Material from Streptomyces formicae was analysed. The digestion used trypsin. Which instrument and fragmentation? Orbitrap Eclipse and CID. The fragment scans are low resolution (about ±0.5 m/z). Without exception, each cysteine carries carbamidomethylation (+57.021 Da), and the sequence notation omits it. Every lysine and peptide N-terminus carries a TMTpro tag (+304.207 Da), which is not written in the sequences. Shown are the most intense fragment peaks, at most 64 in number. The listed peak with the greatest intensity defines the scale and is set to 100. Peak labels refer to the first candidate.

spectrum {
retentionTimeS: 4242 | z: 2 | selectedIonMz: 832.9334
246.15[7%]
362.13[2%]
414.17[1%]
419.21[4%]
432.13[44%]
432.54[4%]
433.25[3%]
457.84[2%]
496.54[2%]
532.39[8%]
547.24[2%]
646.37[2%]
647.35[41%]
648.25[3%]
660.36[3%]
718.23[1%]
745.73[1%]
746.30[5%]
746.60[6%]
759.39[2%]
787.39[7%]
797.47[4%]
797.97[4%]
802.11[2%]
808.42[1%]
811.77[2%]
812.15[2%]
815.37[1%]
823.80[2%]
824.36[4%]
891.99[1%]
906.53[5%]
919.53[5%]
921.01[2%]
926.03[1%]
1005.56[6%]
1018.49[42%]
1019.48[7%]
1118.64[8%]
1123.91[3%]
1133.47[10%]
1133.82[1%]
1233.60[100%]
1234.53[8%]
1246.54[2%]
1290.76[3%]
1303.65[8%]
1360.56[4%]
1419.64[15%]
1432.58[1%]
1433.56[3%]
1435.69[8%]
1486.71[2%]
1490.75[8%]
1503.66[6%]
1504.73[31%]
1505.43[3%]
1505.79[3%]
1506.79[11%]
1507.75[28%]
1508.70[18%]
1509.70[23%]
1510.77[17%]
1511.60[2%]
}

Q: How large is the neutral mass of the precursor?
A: Evaluating 2 × (m/z − 1.00728) gives 1663.852 Da.

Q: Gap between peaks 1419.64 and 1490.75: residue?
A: A residue mass of 71.04, that of alanine (A), matches the observed gap of 71.11.

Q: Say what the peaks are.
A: y2 at 246.15, b1 at 362.13, b2 at 419.21, y4 at 432.13, b3 at 532.39, y5 at 547.24, b4 at 647.35, b4 iso1 at 648.25, y6 at 660.36, b5 at 746.30, y7 at 759.39, b6 at 906.53, y8 at 919.53, b7 at 1005.56, y9 at 1018.49, y9 iso1 at 1019.48, b8 at 1118.64, y10 at 1133.47, b9 at 1233.60, b9 iso1 at 1234.53, y11 at 1246.54, b10 at 1290.76, y12 at 1303.65, b11 at 1419.64, b12 at 1490.75

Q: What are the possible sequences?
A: GGIDVCVLDGEAR
Chance of being right: 99%

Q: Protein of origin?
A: Putative two-component system response regulator (KY5_2137, A0A291Q6N4), residues 53 to 65.